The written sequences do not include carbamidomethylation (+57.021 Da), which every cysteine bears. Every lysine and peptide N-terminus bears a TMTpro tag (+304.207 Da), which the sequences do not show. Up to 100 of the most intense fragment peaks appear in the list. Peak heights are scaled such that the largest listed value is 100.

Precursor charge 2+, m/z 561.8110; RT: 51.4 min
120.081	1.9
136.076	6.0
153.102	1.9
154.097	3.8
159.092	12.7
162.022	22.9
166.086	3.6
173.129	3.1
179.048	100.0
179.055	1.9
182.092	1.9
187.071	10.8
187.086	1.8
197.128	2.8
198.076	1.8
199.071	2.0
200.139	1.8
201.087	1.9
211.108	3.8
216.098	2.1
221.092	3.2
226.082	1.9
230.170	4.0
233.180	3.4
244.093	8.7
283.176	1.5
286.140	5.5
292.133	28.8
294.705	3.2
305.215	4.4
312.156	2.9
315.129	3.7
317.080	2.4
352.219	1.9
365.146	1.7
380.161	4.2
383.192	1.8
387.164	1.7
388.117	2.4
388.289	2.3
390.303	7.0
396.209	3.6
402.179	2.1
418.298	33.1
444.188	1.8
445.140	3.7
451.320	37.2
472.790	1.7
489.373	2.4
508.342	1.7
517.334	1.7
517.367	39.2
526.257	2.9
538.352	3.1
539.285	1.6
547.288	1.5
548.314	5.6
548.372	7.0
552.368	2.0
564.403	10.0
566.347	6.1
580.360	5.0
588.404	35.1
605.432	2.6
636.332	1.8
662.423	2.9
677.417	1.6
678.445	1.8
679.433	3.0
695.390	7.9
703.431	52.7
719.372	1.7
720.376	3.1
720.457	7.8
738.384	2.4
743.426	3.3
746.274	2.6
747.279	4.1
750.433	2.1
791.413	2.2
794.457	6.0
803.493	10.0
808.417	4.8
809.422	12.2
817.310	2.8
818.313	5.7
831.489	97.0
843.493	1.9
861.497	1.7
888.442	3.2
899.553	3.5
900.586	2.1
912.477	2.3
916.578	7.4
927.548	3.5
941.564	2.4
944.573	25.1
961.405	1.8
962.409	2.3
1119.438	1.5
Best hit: IVADQLC [99%]
PTMs: only the fixed ones | Theoretical neutral mass: 1121.6075 Da | Share of listed intensity explained: 60% | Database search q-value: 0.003 | Source protein: IST1 homolog (Ist1, Q9CX00) | Residues: 119-125 | Organism: Mus musculus | Precursor neutral mass: 1121.607 Da | Termini: one end was not made by the enzyme | Order taken from the database: none
Fragment matches: 179.05 (y1); 187.07 (int(AD)); 216.10 (int(DQ-CO)); 244.09 (int(DQ)); 286.14 (int(VAD)); 292.13 (y2); 305.22 (tag ion); 315.13 (int(ADQ)); 390.30 (a1); 402.18 (y3-H2O); 418.30 (b1); 489.37 (a2); 517.37 (b2); 588.40 (b3); 703.43 (b4); 803.49 (a5); 831.49 (b5); 916.58 (a6); 927.55 (b6-NH3); 944.57 (b6)

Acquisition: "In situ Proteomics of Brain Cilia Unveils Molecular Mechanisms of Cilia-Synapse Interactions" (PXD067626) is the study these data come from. Sample organism: Mus musculus. Sample details: extract: streptavidin-enriched biotinylated proteins; fraction: fraction 3. The digesting enzyme was trypsin. The technique used to fragment the peptides was HCD.